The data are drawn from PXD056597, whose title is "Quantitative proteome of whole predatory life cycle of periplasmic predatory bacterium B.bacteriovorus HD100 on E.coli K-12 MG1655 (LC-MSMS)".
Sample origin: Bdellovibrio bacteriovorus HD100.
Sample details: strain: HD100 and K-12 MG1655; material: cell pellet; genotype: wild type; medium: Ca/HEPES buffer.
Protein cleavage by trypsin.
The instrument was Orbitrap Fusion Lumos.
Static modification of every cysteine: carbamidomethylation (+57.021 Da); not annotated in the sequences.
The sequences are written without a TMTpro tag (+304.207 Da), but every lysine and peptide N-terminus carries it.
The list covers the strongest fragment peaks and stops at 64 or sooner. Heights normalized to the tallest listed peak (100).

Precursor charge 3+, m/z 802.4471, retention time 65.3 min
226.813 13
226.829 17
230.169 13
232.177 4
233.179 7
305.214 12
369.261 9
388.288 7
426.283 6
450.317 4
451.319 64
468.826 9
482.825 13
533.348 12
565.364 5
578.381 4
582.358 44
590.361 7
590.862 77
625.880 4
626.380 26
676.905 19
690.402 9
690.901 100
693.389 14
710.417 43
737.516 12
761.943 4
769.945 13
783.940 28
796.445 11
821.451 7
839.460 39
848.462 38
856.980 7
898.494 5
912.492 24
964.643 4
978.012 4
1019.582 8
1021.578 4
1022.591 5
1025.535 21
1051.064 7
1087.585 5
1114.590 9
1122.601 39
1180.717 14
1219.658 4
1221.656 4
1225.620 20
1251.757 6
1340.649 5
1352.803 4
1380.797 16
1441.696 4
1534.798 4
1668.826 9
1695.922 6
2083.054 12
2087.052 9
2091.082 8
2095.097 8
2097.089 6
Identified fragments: 305.214 -> intact tag, 369.261 -> b1++, 426.283 -> b3++, 451.319 -> y1+, 482.825 -> b4++, 533.348 -> b5++, 582.358 -> y2+, 590.862 -> b6++, 626.380 -> b7++, 690.901 -> b8++, 693.389 -> y3-NH3+, 710.417 -> y3+, 737.516 -> b1+, 783.940 -> b9++, 796.445 -> prec-H2O+++, 821.451 -> y4-H2O+, 839.460 -> y4+, 848.462 -> b10++, 912.492 -> b11++, 964.643 -> b4+, 978.012 -> b12++, 1025.535 -> y5+, 1180.717 -> b6+, 1225.620 -> y7+, 1251.757 -> b7+, 1340.649 -> y8+, 1352.803 -> a8+, 1380.797 -> b8+, 1441.696 -> y9+, 1668.826 -> y12+, 1695.922 -> b10+
Call: KGGLTDAEWEQMK
Chance of being right: 0.99
Mods: only the fixed ones; Molecular formula: C88[13C]21H176N20[15N]6O31S; Mass error: -2.0 ppm; Matched intensity: 71%; Backbone bonds with an ion: 11 of 12; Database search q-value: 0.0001; Protein's organism: Bdellovibrio bacteriovorus; Residues whose order the peaks leave open: none